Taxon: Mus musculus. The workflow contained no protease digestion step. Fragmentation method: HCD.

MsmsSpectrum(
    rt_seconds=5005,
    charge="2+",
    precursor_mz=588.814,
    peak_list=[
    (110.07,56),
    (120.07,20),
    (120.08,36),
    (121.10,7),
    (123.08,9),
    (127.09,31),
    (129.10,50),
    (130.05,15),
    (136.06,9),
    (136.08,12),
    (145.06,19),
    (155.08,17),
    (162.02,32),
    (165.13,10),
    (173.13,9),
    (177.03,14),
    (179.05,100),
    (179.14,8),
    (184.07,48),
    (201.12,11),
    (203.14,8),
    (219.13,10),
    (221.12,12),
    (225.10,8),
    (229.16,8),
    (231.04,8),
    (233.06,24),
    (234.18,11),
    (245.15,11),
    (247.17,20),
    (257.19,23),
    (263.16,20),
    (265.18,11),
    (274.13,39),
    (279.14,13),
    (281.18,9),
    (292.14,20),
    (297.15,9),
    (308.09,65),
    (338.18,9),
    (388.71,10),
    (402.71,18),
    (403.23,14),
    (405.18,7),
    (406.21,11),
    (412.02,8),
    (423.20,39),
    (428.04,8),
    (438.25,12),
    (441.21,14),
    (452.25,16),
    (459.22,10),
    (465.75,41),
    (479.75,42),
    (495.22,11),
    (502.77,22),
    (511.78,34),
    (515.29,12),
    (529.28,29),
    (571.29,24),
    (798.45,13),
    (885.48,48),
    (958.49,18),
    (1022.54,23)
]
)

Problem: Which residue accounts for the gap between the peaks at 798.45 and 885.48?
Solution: They sit 87.03 apart, and that matches serine (S) (residue mass 87.03).

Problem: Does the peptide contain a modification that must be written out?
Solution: No modifications to list.

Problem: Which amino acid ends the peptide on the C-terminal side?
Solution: Threonine, T.

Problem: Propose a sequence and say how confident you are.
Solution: GPHSLRYFVT
Confidence: 0.99

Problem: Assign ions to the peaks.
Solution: 110.07 [immonium H], 120.07 [y1], 120.08 [immonium F], 127.09 [a2], 136.08 [immonium Y], 155.08 [b2], 201.12 [y2-H2O], 219.13 [y2], 274.13 [b3-H2O], 292.14 [b3], 406.21 [b7++], 479.75 [b8++], 502.77 [y8-H2O++], 511.78 [y8++], 529.28 [b9++], 798.45 [y6], 885.48 [y7], 958.49 [b8], 1022.54 [y8]